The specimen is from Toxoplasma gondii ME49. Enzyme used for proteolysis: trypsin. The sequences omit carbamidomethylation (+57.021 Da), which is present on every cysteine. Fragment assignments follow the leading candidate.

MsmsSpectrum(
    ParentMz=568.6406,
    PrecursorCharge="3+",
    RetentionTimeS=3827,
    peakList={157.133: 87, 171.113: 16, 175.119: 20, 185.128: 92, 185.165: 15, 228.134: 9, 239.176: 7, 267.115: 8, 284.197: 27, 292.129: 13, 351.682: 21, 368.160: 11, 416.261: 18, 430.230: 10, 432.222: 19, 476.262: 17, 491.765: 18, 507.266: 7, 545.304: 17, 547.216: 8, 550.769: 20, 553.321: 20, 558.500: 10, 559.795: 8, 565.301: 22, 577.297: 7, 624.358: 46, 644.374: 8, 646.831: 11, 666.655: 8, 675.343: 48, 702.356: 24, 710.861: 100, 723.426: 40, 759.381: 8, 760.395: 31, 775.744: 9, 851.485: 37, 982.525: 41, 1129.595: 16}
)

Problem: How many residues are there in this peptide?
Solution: 15 residues long.

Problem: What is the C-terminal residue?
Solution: Arginine, R.

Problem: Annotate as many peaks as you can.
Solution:
m/z 157.133: a_2
m/z 171.113: int(VA)
m/z 175.119: y_1
m/z 185.128: b_2
m/z 228.134: int(QV)
m/z 284.197: b_3
m/z 292.129: int(AGY)
m/z 368.160: int(GYF)
m/z 416.261: y_3
m/z 491.765: y_8++
m/z 507.266: y_13+++
m/z 553.321: y_4
m/z 565.301: y_9++
m/z 624.358: y_5
m/z 646.831: y_10++
m/z 675.343: y_11++
m/z 710.861: y_12++
m/z 723.426: y_6
m/z 760.395: y_13++
m/z 851.485: y_7
m/z 982.525: y_8
m/z 1129.595: y_9

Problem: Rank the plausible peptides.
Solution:
1. ALVAGYFMQVAHLQR (99%)